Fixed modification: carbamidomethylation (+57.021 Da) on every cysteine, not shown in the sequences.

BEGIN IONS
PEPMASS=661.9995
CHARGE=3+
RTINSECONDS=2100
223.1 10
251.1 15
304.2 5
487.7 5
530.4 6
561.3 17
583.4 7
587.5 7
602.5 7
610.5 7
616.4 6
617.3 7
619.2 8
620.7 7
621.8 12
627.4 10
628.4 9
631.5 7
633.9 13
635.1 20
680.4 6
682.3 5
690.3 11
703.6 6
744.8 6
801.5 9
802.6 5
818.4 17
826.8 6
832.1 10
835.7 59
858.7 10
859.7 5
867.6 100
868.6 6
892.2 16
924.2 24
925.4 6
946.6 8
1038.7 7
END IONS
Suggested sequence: HIANM[Oxidation]VENLKQEAQNTK [firm]
Elemental formula: C82H138N26O29S
Monoisotopic mass: 1982.9844 Da
Precursor mass error: -3.9 ppm
Matched intensity: 55%
Backbone bonds with an ion: 11 of 16
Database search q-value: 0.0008
Precursor neutral mass: 1982.977 Da
Order not fixed by the main ion series: N4-M5, A13-K17
Marked peaks:
- a2, 223.1
- b2, 251.1
- b3-H2O, 304.2
- y9^2, 530.4
- y5, 561.3
- b5, 583.4
- y10^2, 587.5
- b6, 682.3
- y6, 690.3
- b12-H2O^2, 703.6
- y7-NH3, 801.5
- y7-NH3 iso1, 802.6
- y7, 818.4
- y14^2, 832.1
- y15-H2O^2, 858.7
- y15^2, 867.6
- y16^2, 924.2
- y8, 946.6
- b9, 1038.7

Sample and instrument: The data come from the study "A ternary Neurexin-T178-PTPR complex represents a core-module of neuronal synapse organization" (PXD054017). Organisms in this study: Mus musculus and Rattus norvegicus. Conditions of this sample: material: brain membrane fraction; treatment: affinity purification with anti-NLGN3; method: Orbitrap Elite, CID top10. Enzymatic digestion was performed using trypsin. Spectra were acquired by CID fragmentation. Expect fragment mass errors of up to 0.5 m/z.